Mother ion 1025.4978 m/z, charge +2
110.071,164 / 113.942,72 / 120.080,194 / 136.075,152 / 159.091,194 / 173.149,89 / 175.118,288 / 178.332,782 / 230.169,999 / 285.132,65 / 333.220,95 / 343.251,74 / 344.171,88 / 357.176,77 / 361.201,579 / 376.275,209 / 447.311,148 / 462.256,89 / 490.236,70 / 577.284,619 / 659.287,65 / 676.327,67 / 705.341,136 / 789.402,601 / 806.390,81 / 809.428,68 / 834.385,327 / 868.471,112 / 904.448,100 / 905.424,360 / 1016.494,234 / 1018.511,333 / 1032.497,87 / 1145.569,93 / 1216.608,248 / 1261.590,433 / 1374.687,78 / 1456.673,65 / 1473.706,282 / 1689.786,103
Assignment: [TMT6plex]-MTDQEAIQDLWQ[Deamidated]WR
Certainty: firm, 99%
Other contenders: -
Mods: a TMT 6/10/11-plex tag on the N-terminus and deamidation on Q12
Elemental formula: C88[13C]4H137N22[15N]O28S
Share of listed intensity explained: 75%
Backbone bonds with an ion: 11 of 13
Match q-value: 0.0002
Source protein: Nucleophosmin (NPM1, P06748)
Location: 278-291
Organism: Homo sapiens
Order not shown by the fragments: M1-T2, Q8-D9
Interpreted peaks:
159.091	imm. W
175.118	y(1)
230.169	whole tag
333.220	a(1)
344.171	y(2)-NH3
357.176	internal-IQD
361.201	y(2)
462.256	b(2)
490.236	y(3)
577.284	b(3)
659.287	y(4)-NH3
676.327	y(4)
705.341	b(4)
789.402	y(5)
806.390	a(5)
834.385	b(5)
905.424	b(6)
1016.494	precursor-H2O++
1018.511	b(7)
1032.497	y(7)
1145.569	y(8)
1216.608	y(9)
1261.590	b(9)
1374.687	b(10)
1456.673	y(11)-NH3
1473.706	y(11)
1689.786	b(12)

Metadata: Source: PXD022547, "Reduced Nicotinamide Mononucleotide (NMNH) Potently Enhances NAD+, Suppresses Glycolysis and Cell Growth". Sample species: Homo sapiens. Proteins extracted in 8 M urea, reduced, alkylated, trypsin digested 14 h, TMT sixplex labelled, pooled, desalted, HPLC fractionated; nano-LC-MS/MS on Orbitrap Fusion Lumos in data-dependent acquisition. Conditions of this sample: material: cultured cells. The proteins had been digested by trypsin. The measurements used Orbitrap Fusion Lumos as the mass spectrometer and HCD for fragmentation.